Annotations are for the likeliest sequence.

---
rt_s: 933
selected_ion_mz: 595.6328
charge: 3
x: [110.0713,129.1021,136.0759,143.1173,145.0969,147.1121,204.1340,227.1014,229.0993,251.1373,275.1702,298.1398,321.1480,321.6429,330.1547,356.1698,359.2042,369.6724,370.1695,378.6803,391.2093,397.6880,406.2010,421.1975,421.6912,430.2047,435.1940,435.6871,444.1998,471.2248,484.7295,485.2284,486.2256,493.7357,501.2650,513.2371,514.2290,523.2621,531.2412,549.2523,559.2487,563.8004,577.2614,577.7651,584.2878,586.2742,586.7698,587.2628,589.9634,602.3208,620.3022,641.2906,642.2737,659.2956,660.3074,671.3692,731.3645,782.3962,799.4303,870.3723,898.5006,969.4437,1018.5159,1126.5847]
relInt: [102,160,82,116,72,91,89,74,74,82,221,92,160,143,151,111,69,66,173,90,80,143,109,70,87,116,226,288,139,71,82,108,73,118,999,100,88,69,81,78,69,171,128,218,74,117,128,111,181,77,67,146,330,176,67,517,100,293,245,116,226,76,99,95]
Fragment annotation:
147.1121: y1
204.1340: y2
275.1702: y3
501.2650: y5
251.1373: y5++
671.3692: y7
799.4303: y8
898.5006: y9
1126.5847: y11
563.8004: y11++
531.2412: b4
659.2956: b5
330.1547: b5++
378.6803: b6++
444.1998: b7++
493.7357: b8++
586.2742: b10++
129.1021: y1-H2O
782.3962: y8-NH3
391.2093: y8-H2O++
513.2371: b4-H2O
641.2906: b5-H2O
642.2737: b5-NH3
321.1480: b5-H2O++
321.6429: b5-NH3++
369.6724: b6-H2O++
370.1695: b6-NH3++
870.3723: b7-NH3
435.1940: b7-H2O++
435.6871: b7-NH3++
969.4437: b8-NH3
484.7295: b8-H2O++
485.2284: b8-NH3++
549.2523: b9-NH3++
577.2614: b10-H2O++
577.7651: b10-NH3++
589.9634: prec-NH3+++
227.1014: internal PE
229.0993: internal PM
298.1398: internal PEA
110.0713: imm. H
Assignment: QQHHQPMVQGIPEAGK (confidence 0.99)
Modified residues: none; Chemical formula: C76H121N25O23S; Calculated monoisotopic mass: 1783.8788 Da; Precursor error: -1.2 ppm; Share of listed intensity explained: 77%; Backbone bonds with an ion: 11 of 15; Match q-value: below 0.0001; Protein: Protein unc-13 homolog D (UNC13D, Q70J99); Protein positions: 474-489; Species: Homo sapiens; Observed mass: 1783.877 Da; Residues the ladder does not order: Q1-H4, P12-E13

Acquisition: The sample comes from Homo sapiens. Conditions of this sample: material: colon biopsy tissue; clinical group: severe ulcerative colitis; treatment: none (no infliximab history). Protease used: trypsin. The spectra come from Orbitrap Exploris 480, and fragmentation was by HCD.